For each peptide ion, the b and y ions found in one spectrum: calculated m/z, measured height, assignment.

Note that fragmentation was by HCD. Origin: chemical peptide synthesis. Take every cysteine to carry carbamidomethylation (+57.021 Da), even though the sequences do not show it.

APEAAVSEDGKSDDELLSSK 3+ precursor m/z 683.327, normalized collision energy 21
(993.474 13%) = y9
(988.968 12%) = y19^2
(940.442 100%) = y18^2
(906.441 5%) = y8
(875.921 76%) = y17^2
(870.384 15%) = b9
(840.402 87%) = y16^2
(807.860 3%) = b16^2
(804.884 70%) = y15^2
(755.357 78%) = b8
(755.349 78%) = y14^2
(751.318 3%) = b15^2
(711.833 12%) = y13^2
(686.797 10%) = b14^2
(676.388 4%) = y6
(647.312 12%) = y12^2
(629.283 5%) = b13^2
(626.314 4%) = b7
(589.799 37%) = y11^2
(571.770 3%) = b12^2
(561.288 3%) = y10^2
(539.282 20%) = b6
(440.214 29%) = b5
(369.177 19%) = b4
(321.177 7%) = y3
(298.140 30%) = b3
(234.145 3%) = y2
(169.097 34%) = b2
(147.113 4%) = y1

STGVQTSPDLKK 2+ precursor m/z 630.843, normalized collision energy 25
(1114.574 5%) = b11
(1072.600 21%) = y10
(1015.578 5%) = y9
(986.479 4%) = b10
(916.510 78%) = y8
(873.395 5%) = b9
(788.451 67%) = y7
(687.404 42%) = y6
(661.315 6%) = b7
(600.372 36%) = y5
(587.327 22%) = y11^2
(574.283 9%) = b6
(536.803 100%) = y10^2
(508.293 17%) = y9^2
(503.319 2%) = y4
(473.235 17%) = b5
(458.759 18%) = y8^2
(388.292 18%) = y3
(345.177 49%) = b4
(275.208 15%) = y2
(246.108 34%) = b3
(189.087 21%) = b2
(147.113 18%) = y1

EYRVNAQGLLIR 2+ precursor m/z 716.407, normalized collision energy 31
(1257.695 7%) = b11
(1144.611 7%) = b10
(1031.527 6%) = b9
(983.600 10%) = y9
(918.443 4%) = b8
(884.531 11%) = y8
(861.421 2%) = b7
(770.488 6%) = y7
(733.363 1%) = b6
(699.451 4%) = y6
(662.326 2%) = b5
(651.886 100%) = y11^2
(572.809 1%) = b10^2
(571.393 6%) = y5
(570.354 4%) = y10^2
(548.283 1%) = b4
(516.267 3%) = b9^2
(514.371 1%) = y4
(492.303 1%) = y9^2
(459.725 3%) = b8^2
(449.214 6%) = b3
(431.214 1%) = b7^2
(401.287 3%) = y3
(293.113 1%) = b2
(288.203 3%) = y2
(175.119 26%) = y1

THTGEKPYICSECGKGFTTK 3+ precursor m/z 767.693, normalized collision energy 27
(1647.750 7%) = y14
(1274.550 15%) = y11
(1114.520 10%) = y10
(1077.983 8%) = b19^2
(1031.982 100%) = y18^2
(1027.488 10%) = y9
(981.458 33%) = y17^2
(898.445 7%) = y8
(888.426 9%) = y15^2
(874.890 7%) = b15^2
(824.379 20%) = y14^2
(702.317 12%) = b12^2
(694.321 10%) = y12^2
(637.779 12%) = y11^2
(553.298 10%) = y5
(514.264 9%) = b9^2
(349.208 6%) = y3
(340.162 17%) = b3
(248.160 7%) = y2
(239.114 92%) = b2

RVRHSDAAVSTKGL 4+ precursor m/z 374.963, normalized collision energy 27
(604.366 3%) = y6
(540.289 2%) = b10^2
(505.298 29%) = y5
(496.773 9%) = b9^2
(455.916 1%) = b13^3
(447.239 100%) = b8^2
(418.266 7%) = y4
(411.720 48%) = b7^2
(376.202 50%) = b6^2
(360.528 1%) = b10^3
(318.688 1%) = b5^2
(317.218 12%) = y3
(302.687 1%) = y6^2
(298.495 1%) = b8^3
(275.172 1%) = b4^2
(274.816 1%) = b7^3
(253.153 3%) = y5^2
(251.137 4%) = b6^3
(189.123 1%) = y2
(132.102 1%) = y1

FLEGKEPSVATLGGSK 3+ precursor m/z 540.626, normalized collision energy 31
(1045.552 18%) = y11
(987.515 4%) = b9
(916.510 97%) = y10
(888.446 17%) = b8
(819.457 12%) = y9
(801.414 30%) = b7
(736.901 26%) = y15^2
(732.425 22%) = y8
(704.361 16%) = b6
(680.359 67%) = y14^2
(633.357 100%) = y7
(615.838 22%) = y13^2
(587.327 10%) = y12^2
(575.319 11%) = b5
(562.320 60%) = y6
(494.261 5%) = b9^2
(461.272 34%) = y5
(458.759 16%) = y10^2
(447.224 5%) = b4
(444.727 4%) = b8^2
(410.232 3%) = y9^2
(401.211 7%) = b7^2
(390.202 7%) = b3
(348.188 43%) = y4
(317.182 3%) = y7^2
(291.166 10%) = y3
(281.663 3%) = y6^2
(261.160 67%) = b2
(234.145 11%) = y2
(147.113 27%) = y1

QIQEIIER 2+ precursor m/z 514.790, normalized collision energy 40
(900.515 8%) = y7
(787.431 100%) = y6
(725.419 2%) = b6
(659.372 68%) = y5
(530.330 60%) = y4
(417.246 65%) = y3
(370.208 1%) = b3
(304.162 35%) = y2
(242.150 18%) = b2
(175.119 99%) = y1

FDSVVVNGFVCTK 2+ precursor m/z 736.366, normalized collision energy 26
(1023.529 83%) = y9
(924.461 100%) = y8
(825.392 64%) = y7
(711.349 53%) = y6
(654.328 14%) = y5
(647.340 22%) = b6
(548.271 19%) = b5
(449.203 16%) = b4
(408.191 13%) = y3
(350.135 20%) = b3
(263.103 21%) = b2
(147.113 36%) = y1

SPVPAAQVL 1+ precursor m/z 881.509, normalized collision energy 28
(794.477 1%) = y8
(750.414 31%) = b8
(697.424 6%) = y7
(651.346 28%) = b7
(598.356 100%) = y6
(523.287 21%) = b6
(452.250 10%) = b5
(430.266 3%) = y4
(381.213 4%) = b4
(359.229 4%) = y3
(284.160 8%) = b3
(231.170 1%) = y2
(185.092 4%) = b2
(132.102 1%) = y1